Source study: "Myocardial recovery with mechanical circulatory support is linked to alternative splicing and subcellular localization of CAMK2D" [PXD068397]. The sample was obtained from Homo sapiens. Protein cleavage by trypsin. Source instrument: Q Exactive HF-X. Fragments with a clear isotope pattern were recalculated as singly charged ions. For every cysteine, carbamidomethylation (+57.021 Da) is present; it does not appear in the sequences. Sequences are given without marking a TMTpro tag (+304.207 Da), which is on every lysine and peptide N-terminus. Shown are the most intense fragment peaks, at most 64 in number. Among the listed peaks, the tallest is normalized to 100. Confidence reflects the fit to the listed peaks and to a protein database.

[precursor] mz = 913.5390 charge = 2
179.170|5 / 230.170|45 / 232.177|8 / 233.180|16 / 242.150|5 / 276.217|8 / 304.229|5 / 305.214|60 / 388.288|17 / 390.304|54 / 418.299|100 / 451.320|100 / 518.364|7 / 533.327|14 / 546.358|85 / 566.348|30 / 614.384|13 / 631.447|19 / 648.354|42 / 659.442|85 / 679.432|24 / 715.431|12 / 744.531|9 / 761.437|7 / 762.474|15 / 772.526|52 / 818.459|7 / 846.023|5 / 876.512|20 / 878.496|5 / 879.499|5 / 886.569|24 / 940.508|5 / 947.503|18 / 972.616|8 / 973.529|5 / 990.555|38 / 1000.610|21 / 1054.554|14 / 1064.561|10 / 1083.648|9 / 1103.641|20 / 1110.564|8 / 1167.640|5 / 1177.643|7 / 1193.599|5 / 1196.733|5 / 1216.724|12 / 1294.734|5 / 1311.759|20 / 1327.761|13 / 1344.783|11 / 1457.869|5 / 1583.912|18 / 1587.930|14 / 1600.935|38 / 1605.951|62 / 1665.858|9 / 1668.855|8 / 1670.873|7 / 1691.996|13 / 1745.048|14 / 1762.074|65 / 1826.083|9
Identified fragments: 451.320 is y1+, 566.348 is y2+, 679.432 is y3+, 940.508 is y5+, 1054.554 is y6+, 1167.640 is y7+, 418.299 is b1+, 546.358 is b2+, 659.442 is b3+, 772.526 is b4+, 886.569 is b5+, 1000.610 is b6+, 762.474 is y4-CH4SO+, 876.512 is y5-CH4SO+, 990.555 is y6-CH4SO+, 1103.641 is y7-CH4SO+, 1216.724 is y8-CH4SO+, 1344.783 is y9-CH4SO+, 1083.648 is b7-CH4SO+, 1196.733 is b8-CH4SO+, 1311.759 is b9-CH4SO+, 390.304 is a1+, 518.364 is a2+, 631.447 is a3+, 744.531 is a4+, 972.616 is a6+, 1826.083 is precursor+, 242.150 is internal QL, 305.214 is intact tag
First choice: IQLINNM(+15.99)LDK, 0.99
Formula: C68[13C]14H142N16[15N]4O23S
Explained intensity: 62%
Backbone bonds with an ion: 9 of 9
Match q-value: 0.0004
Protein: Phosphoglycerate kinase 1 (PGK1, P00558)
Position in protein: 221-230
Organism: Homo sapiens